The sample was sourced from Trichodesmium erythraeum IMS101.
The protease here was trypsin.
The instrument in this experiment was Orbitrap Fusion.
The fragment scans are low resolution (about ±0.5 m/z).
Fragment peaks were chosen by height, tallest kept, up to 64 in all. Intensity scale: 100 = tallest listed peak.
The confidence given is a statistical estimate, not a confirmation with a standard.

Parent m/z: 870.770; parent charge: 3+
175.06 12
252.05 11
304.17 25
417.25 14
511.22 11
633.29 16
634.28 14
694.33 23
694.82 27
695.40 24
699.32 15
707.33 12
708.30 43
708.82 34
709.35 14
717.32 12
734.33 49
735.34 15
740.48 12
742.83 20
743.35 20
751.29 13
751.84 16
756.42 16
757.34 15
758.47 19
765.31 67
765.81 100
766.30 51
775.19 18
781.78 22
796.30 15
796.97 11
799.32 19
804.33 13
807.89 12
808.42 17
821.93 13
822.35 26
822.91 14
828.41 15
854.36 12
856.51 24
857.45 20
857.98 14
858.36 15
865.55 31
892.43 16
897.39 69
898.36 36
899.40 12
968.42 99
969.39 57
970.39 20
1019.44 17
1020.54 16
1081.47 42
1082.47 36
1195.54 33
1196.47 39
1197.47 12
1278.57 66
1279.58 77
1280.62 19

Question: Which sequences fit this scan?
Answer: IFRPTQIYSGDHNIAYTSLEER
How sure: 99%
Also possible: -

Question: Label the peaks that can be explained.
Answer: y1 = 175.06; y2 = 304.17; b3 = 417.25; y5 = 633.29; b12-H2O^2+ = 699.32; b12^2+ = 708.30; y6-NH3 = 717.32; y6 = 734.33; y6 isotope = 735.34; b6 = 743.35; b13-H2O^2+ = 756.42; b13^2+ = 765.81; y14^2+ = 796.30; b14^2+ = 822.35; b7 = 856.51; y7 = 897.39; y7 isotope = 898.36; y8 = 968.42; y8 isotope = 969.39; b8 = 1019.44; y9 = 1081.47; y9 isotope = 1082.47; y10 = 1195.54; b11 = 1278.57

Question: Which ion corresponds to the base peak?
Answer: The peak at m/z 765.81 is b13^2+: the first 13 residues (IFRPTQIYSGDHN), charge 2+.

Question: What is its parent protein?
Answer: Citrate synthase (Tery_1580, Q115G4), residues 359 to 380.

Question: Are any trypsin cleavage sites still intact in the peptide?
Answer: Missed sites: 0.